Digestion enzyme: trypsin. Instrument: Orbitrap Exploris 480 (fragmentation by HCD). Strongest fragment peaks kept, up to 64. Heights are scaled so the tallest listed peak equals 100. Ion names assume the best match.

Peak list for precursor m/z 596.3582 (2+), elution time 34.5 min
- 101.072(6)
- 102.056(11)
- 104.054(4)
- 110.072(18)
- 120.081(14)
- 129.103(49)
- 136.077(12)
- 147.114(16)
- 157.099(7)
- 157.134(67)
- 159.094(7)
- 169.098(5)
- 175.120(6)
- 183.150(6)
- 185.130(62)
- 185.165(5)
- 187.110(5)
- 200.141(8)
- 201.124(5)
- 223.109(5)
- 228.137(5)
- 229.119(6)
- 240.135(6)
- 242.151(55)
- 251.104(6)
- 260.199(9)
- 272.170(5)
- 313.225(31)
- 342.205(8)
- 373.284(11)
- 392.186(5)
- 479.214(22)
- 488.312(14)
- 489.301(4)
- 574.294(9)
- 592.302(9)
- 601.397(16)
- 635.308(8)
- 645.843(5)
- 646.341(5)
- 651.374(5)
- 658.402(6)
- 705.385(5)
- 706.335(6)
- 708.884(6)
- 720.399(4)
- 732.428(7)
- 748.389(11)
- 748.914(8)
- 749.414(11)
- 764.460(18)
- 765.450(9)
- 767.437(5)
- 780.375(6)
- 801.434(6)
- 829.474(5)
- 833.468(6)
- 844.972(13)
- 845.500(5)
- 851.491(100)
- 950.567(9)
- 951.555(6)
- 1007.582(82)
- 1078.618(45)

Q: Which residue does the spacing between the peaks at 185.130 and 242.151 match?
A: Observed difference: 57.021. Matching residue: glycine (G). Residue mass: 57.021.

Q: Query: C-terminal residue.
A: K, lysine.

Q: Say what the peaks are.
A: 147.114: y1 +K | 260.199: y2 +L | 373.284: y3 +I | 488.312: y4 +D | 601.397: y5 +L | 764.460: y6 +Y | 851.491: y7 +S | 950.567: y8 +V | 1007.582: y9 +G | 1078.618: y10 +A | 185.130: b2 +LA | 242.151: b3 +G | 129.103: y1-H2O | 157.134: a2 | 157.099: int(GV) | 169.098: int(VS-H2O) | 187.110: int(VS) | 201.124: int(LD-CO) | 223.109: int(SY-CO) | 228.137: int(AGV) | 229.119: int(LD) | 251.104: int(SY) | 342.205: int(LDI) | 392.186: int(YLD) | 479.214: int(SYLD) | 136.077: imm. Y

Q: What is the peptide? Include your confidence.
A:
#1 LAGVSYLDILK (confidence 0.99)